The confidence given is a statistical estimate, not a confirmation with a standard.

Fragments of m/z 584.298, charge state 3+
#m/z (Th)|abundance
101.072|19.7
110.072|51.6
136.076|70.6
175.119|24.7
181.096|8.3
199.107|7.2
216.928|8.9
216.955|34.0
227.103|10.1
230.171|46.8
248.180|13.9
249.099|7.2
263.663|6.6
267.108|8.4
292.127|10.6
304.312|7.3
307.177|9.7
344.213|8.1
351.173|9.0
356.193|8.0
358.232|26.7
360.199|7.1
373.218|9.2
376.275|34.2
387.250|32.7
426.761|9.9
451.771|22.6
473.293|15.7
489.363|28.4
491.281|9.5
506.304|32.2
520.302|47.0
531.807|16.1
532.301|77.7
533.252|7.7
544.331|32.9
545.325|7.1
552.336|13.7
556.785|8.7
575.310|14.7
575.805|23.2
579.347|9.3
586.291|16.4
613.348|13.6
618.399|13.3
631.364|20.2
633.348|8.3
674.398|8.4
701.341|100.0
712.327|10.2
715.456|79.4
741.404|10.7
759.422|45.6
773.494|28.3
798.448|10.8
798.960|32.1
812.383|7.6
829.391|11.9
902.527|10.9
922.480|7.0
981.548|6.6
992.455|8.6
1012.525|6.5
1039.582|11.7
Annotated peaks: Imm-Q 101.072 | Imm-Y 136.076 | y1 175.119 | cleaved tag 230.171 | y6^2+ 351.173 | y3-NH3 356.193 | y3 373.218 | b3 473.293 | y4 533.252 | b4 544.331 | b5-H2O 613.348 | b5 631.364 | y6 701.341 | b6-H2O 741.404 | b6 759.422 | y7-NH3 812.383 | y7 829.391 | b7 922.480 | y8 992.455
Putative IDs:
  [TMT6plex]-AATASQYQPAC[Carbamidomethyl]PTR (prob. 0.99)
Cleavages seen: 9 of 13
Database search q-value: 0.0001
Measured neutral mass: 1749.872 Da

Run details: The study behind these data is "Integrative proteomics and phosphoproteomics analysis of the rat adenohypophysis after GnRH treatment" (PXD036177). Species of origin: Rattus norvegicus. The sample: material: adenohypophysis; multiplexed conditions: negative control and GnRH (gonadorelin) treated. Proteins were cut into peptides with trypsin. Mass spectrometer Q Exactive HF, fragmentation HCD.